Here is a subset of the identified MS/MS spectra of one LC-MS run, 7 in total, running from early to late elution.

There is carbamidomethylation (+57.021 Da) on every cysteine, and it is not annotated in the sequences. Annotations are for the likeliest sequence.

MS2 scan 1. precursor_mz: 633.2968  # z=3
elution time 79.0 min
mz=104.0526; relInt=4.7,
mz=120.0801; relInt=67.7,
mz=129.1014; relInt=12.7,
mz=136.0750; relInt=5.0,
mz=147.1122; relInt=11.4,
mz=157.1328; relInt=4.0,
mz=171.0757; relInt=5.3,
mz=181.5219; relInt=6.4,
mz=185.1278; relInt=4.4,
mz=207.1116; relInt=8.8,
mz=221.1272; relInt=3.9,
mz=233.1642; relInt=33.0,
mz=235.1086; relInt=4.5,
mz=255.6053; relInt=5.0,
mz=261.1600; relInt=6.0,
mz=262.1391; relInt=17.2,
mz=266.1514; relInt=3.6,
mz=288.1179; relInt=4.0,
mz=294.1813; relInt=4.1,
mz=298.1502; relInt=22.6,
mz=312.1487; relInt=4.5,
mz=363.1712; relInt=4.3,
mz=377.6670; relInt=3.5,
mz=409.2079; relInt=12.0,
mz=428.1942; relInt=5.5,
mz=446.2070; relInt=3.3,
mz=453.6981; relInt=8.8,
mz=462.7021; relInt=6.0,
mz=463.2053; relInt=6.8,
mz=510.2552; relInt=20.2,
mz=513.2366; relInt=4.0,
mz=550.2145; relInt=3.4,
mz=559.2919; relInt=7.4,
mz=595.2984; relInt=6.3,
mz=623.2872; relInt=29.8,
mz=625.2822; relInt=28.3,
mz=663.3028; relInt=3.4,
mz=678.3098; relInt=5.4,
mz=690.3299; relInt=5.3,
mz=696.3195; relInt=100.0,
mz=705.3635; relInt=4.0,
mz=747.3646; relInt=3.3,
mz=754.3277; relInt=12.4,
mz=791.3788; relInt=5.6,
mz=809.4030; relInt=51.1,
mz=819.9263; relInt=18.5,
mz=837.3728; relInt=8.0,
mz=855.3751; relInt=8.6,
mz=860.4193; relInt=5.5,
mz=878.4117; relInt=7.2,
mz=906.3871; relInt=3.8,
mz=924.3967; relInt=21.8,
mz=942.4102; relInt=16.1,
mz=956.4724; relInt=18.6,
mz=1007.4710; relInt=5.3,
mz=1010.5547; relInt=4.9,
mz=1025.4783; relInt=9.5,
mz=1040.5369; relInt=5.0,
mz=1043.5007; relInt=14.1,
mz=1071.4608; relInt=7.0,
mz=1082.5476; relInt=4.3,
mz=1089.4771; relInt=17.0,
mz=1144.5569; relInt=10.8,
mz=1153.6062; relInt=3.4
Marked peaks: 104.0526 (M immonium), 120.0801 (F immonium), 129.1014 (y1-H2O+), 147.1122 (y1+), 157.1328 (int(IA-CO)), 185.1278 (int(IA)), 207.1116 (int(SF-CO)), 233.1642 (int(FI-CO)), 235.1086 (int(SF)), 255.6053 (b4++), 261.1600 (int(FI)), 262.1391 (y2+), 288.1179 (int(ADT)), 312.1487 (b5++), 363.1712 (b3+), 377.6670 (b6++), 409.2079 (y3+), 428.1942 (b7++), 446.2070 (b4-CH4SO+), 462.7021 (b8-H2O++), 463.2053 (b8-H2O++ isotope), 510.2552 (y4+), 559.2919 (b5-CH4SO+), 623.2872 (b5+), 625.2822 (y5+), 678.3098 (y6-H2O+), 690.3299 (b6-CH4SO+), 696.3195 (y6+), 754.3277 (b6+), 791.3788 (b7-CH4SO+), 809.4030 (y7+), 837.3728 (b7-H2O+), 855.3751 (b7+), 878.4117 (b8-CH4SO+), 924.3967 (b8-H2O+), 942.4102 (b8+), 956.4724 (y8+), 1025.4783 (b9-CH4SO+), 1043.5007 (y9+), 1071.4608 (b9-H2O+), 1089.4771 (b9+), 1144.5569 (y10+)
Proposed sequence: KSM[+15.9949]M[+15.9949]IMTSFIADTFDK
Match probability: 0.99

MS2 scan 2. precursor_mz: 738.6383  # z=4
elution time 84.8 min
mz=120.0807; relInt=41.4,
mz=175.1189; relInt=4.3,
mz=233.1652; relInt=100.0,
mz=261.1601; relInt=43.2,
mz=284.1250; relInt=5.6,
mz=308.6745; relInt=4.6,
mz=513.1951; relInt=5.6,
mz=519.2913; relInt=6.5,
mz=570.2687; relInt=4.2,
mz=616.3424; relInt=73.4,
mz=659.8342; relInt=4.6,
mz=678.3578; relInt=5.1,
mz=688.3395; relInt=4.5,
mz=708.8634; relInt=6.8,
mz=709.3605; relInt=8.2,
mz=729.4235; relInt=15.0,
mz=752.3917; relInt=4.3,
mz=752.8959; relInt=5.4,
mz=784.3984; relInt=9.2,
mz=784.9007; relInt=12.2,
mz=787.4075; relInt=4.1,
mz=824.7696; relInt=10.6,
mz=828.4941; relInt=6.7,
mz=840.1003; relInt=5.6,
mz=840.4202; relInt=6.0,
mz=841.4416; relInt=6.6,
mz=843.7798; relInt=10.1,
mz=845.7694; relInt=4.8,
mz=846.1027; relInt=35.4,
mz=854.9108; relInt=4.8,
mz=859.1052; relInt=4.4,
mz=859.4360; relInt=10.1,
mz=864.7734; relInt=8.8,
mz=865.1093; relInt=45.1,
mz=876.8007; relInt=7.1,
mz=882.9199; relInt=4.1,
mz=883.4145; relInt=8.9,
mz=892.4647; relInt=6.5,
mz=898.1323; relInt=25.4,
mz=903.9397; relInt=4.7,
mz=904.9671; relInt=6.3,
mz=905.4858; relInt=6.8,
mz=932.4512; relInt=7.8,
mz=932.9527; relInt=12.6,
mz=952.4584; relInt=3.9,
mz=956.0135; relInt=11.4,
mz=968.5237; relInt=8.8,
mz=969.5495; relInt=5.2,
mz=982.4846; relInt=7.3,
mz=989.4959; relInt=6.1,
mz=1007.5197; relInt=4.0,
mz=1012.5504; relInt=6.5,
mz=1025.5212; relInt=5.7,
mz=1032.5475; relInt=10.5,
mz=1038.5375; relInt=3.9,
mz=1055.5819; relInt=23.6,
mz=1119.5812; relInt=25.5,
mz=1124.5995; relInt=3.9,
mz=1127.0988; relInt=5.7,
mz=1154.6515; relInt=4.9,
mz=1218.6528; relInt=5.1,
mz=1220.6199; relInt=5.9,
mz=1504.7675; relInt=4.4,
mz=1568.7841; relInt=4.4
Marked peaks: 120.0807 (F immonium), 175.1189 (y1+), 233.1652 (a2+), 261.1601 (b2+), 284.1250 (int(PGE)), 308.6745 (y6++), 513.1951 (int(PGEND)), 519.2913 (y5+), 616.3424 (y6+), 678.3578 (y13++), 729.4235 (y7+), 784.3984 (y15++), 784.9007 (y15++ isotope), 828.4941 (y8+), 845.7694 (y24+++), 864.7734 (y25+++), 1032.5475 (y10+), 1055.5819 (y11-CH4SO+), 1119.5812 (y11+), 1154.6515 (y12-CH4SO+), 1218.6528 (y12+)
Proposed sequence: FIVGPGENDLTKLPDHVSGM[+15.9949]VLPSVSAR
Match probability: 0.90

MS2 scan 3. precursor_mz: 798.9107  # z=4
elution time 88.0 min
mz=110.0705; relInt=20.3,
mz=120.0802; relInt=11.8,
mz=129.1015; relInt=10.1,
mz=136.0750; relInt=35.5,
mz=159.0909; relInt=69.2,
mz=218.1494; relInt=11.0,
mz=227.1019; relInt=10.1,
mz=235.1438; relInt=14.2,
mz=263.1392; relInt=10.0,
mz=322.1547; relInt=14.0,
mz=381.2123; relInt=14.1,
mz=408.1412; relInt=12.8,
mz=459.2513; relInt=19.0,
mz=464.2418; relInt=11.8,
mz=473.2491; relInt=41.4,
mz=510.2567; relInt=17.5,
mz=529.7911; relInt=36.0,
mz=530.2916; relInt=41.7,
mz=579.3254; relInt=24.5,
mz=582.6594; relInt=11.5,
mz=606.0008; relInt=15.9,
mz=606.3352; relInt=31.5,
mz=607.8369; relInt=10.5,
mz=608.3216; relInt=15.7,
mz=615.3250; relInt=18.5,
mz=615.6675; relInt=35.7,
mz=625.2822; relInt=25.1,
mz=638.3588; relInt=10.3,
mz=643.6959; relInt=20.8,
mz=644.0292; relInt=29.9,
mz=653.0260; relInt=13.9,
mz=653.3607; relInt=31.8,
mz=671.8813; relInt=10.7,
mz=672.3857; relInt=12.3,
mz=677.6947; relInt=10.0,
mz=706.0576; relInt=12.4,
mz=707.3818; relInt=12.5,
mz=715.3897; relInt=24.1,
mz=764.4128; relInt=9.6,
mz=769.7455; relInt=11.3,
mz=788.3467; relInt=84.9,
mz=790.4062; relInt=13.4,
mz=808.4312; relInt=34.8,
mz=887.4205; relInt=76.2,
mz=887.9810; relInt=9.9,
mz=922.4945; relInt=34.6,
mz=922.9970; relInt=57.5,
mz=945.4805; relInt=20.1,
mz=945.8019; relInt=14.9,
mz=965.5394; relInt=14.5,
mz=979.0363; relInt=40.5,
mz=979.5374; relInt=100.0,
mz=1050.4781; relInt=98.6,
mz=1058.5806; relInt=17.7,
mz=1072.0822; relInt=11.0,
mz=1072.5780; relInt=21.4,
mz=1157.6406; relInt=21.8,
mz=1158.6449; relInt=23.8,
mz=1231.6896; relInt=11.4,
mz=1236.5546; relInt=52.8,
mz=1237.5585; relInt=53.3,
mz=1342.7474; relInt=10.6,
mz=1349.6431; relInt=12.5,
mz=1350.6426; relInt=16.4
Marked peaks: 110.0705 (H immonium), 120.0802 (F immonium), 129.1015 (y1-H2O+), 136.0750 (Y immonium), 159.0909 (W immonium), 218.1494 (y2+), 227.1019 (int(PE)), 235.1438 (int(YV-CO)), 263.1392 (int(YV)), 381.2123 (y3+), 408.1412 (int(YDE)), 464.2418 (b9-H2O++), 473.2491 (b9++), 510.2567 (y4+), 529.7911 (b10++), 530.2916 (b10++ isotope), 579.3254 (b11++), 607.8369 (b12++), 608.3216 (b6+), 615.3250 (b18+++), 625.2822 (y5+), 653.0260 (b19+++), 653.3607 (b19+++ isotope), 671.8813 (b13++), 672.3857 (b13++ isotope), 707.3818 (b7+), 788.3467 (y6+), 808.4312 (b8+), 887.4205 (y7+), 922.4945 (b18++), 922.9970 (b18++ isotope), 945.4805 (b9+), 979.0363 (b19++), 1050.4781 (y8+), 1058.5806 (b10+), 1072.0822 (b20++), 1072.5780 (b20++ isotope), 1157.6406 (b11+), 1158.6449 (b11+ isotope), 1236.5546 (y9+), 1237.5585 (y9+ isotope), 1342.7474 (b13+), 1349.6431 (y10+), 1350.6426 (y10+ isotope)
Proposed sequence: APRPGEVTHLVGKPEGFALWYVYDEYAK
Match probability: 0.99

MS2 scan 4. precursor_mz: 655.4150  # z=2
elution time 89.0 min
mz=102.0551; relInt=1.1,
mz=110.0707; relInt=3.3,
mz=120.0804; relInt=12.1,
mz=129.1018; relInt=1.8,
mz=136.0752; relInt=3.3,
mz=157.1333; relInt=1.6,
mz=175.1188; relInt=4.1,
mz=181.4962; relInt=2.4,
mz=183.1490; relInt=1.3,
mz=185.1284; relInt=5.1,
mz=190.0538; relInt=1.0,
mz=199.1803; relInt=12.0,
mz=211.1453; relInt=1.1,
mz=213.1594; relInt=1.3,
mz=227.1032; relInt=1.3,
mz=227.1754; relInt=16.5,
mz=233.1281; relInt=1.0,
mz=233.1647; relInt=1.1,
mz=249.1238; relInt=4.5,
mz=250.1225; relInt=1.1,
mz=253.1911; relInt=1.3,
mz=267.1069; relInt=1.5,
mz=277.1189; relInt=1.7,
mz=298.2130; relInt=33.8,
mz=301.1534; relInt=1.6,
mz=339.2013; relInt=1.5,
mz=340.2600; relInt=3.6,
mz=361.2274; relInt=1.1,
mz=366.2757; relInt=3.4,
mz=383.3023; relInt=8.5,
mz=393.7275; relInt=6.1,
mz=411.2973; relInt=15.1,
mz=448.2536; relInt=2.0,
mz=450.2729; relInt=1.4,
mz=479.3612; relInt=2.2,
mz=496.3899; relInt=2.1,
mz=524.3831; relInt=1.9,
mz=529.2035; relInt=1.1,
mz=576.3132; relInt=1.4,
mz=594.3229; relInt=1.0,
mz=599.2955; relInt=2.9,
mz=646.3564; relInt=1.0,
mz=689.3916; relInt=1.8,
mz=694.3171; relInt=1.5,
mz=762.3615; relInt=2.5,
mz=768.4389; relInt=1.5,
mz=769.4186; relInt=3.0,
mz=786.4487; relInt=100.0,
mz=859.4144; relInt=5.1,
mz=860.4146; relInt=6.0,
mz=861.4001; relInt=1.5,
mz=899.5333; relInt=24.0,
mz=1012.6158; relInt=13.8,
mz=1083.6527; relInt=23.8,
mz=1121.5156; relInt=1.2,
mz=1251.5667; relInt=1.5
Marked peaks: 157.1333 (int(LA-CO)), 175.1188 (y1+), 183.1490 (int(LP-CO)), 185.1284 (int(LA)), 199.1803 (a2+), 211.1453 (int(LP)), 227.1754 (b2+), 298.2130 (b3+), 339.2013 (int(PLQ)), 383.3023 (a4+), 393.7275 (y7++), 411.2973 (b4+), 448.2536 (y4+), 450.2729 (y8++), 496.3899 (a5+), 524.3831 (b5+), 576.3132 (y5+), 689.3916 (y6+), 768.4389 (y7-H2O+), 769.4186 (y7-NH3+), 786.4487 (y7+), 899.5333 (y8+), 1012.6158 (y9+), 1083.6527 (y10+)
Proposed sequence: LLALLPLQSSVR
Match probability: 0.99

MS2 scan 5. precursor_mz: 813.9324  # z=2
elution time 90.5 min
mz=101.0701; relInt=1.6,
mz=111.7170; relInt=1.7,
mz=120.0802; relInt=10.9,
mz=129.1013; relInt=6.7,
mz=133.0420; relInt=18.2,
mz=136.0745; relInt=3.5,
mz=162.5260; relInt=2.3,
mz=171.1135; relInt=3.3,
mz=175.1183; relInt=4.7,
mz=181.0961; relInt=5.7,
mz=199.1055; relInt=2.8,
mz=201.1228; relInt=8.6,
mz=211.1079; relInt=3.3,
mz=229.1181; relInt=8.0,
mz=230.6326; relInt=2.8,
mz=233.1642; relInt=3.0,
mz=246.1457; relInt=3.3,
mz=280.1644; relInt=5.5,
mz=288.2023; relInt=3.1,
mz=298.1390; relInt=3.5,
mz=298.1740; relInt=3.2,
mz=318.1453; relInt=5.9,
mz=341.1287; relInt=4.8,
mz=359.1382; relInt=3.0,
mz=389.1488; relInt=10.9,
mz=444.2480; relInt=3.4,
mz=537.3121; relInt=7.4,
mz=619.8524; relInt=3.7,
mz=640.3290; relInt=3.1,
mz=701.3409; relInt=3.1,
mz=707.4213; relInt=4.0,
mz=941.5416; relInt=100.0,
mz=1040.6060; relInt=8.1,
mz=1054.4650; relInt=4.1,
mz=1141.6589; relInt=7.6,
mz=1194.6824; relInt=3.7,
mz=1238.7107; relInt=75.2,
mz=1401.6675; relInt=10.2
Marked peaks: 133.0420 (C(cam) immonium), 171.1135 (int(PT-CO)), 175.1183 (y1+), 181.0961 (int(PT-H2O)), 199.1055 (int(PT)), 201.1228 (a2+), 211.1079 (b2-H2O+), 229.1181 (b2+), 280.1644 (int(PTV-H2O)), 298.1740 (int(PTV)), 341.1287 (int(CPT-H2O)), 359.1382 (int(CPT)), 389.1488 (b3+), 619.8524 (y11++), 941.5416 (y8+), 1040.6060 (y9+), 1141.6589 (y10+), 1238.7107 (y11+)
Proposed sequence: DLCPTVPSLIELNR
Match probability: 0.90

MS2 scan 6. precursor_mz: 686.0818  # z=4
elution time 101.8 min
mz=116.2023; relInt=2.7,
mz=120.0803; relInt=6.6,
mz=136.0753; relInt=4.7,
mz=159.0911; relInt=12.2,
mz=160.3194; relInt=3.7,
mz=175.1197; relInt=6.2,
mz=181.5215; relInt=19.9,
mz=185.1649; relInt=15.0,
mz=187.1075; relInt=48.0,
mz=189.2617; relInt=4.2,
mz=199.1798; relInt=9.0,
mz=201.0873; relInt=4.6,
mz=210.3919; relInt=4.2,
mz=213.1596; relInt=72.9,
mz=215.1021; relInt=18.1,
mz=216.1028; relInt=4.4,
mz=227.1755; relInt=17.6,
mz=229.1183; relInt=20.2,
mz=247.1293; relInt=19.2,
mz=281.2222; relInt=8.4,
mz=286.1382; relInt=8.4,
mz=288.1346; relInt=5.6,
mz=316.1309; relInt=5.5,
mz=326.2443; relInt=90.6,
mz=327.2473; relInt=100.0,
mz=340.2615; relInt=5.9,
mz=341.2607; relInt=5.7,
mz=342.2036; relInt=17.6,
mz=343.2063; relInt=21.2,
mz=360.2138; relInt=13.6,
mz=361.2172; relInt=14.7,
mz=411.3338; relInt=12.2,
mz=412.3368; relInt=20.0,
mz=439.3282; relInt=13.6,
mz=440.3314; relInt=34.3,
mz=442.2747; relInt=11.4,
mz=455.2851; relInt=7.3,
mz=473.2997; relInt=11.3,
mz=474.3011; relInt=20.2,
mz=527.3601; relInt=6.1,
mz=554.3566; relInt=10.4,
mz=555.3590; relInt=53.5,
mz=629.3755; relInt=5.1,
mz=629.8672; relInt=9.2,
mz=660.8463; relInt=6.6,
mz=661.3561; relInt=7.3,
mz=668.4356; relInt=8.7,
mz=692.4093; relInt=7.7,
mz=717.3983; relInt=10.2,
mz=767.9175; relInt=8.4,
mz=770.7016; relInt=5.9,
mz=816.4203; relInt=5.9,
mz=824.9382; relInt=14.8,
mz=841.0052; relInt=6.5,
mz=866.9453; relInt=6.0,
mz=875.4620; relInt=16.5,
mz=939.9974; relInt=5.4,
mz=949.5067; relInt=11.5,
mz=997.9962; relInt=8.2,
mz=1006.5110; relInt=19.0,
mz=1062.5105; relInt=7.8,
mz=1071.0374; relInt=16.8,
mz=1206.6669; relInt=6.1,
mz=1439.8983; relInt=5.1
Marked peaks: 120.0803 (F immonium), 159.0911 (W immonium), 175.1197 (y1+), 187.1075 (a2+), 215.1021 (b2+), 216.1028 (b2+ isotope), 286.1382 (b3+), 660.8463 (y10++), 692.4093 (y5+), 717.3983 (y11++), 767.9175 (y12++), 816.4203 (y13-NH3++), 824.9382 (y13++), 866.9453 (y14-NH3++), 875.4620 (y14++), 939.9974 (y15-H2O++), 997.9962 (y16-NH3++), 1006.5110 (y16++), 1062.5105 (y17-NH3++), 1071.0374 (y17++), 1206.6669 (y9+)
Proposed sequence: DVAEWEDFTNTLNEEQKELFKR
Match probability: 0.99

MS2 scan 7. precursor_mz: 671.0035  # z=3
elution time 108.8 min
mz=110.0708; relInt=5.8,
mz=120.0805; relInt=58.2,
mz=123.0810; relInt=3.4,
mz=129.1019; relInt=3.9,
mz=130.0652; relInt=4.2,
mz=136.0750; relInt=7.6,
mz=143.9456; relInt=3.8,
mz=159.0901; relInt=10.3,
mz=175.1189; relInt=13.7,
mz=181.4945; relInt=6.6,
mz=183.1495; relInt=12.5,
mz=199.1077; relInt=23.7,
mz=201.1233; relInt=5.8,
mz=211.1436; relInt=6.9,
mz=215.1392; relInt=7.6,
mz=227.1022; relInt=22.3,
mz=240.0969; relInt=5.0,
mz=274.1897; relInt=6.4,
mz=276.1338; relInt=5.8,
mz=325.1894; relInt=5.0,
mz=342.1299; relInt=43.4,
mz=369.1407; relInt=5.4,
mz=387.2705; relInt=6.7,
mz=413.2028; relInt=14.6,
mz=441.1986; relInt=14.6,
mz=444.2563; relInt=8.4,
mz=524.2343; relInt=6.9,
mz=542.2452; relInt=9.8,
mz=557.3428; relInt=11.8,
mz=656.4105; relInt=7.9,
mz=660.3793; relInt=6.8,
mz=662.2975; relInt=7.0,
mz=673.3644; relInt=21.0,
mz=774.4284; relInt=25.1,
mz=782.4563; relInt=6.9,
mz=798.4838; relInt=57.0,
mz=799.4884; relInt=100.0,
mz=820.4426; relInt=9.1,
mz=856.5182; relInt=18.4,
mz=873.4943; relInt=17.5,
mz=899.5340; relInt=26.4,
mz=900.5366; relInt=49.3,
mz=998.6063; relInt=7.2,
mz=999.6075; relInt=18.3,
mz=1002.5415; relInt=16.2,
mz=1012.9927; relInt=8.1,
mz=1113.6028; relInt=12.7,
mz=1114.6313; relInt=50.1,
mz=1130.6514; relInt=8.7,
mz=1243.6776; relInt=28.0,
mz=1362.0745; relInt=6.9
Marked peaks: 120.0805 (F immonium), 175.1189 (y1+), 240.0969 (b2-H2O+), 274.1897 (y2+), 369.1407 (b3-H2O+), 387.2705 (y3+), 660.3793 (y5+), 774.4284 (y6+), 873.4943 (y7+), 1002.5415 (y8+)
Proposed sequence: EQEISFFQEVNCIIVR
Match probability: 0.90

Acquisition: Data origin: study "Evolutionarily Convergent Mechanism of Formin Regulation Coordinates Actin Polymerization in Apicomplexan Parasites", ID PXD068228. Source organism: Toxoplasma gondii ME49. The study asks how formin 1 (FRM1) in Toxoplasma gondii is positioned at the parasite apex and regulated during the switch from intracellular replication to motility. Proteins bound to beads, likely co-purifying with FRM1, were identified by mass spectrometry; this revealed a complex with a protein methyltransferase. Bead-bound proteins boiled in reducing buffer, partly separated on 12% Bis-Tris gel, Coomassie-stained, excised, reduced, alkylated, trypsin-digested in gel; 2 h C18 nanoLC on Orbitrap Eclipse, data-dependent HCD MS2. The sample: strain: ME49; extract: in-gel tryptic digest. Peptides were generated by digestion with trypsin. Instrument: Orbitrap Eclipse.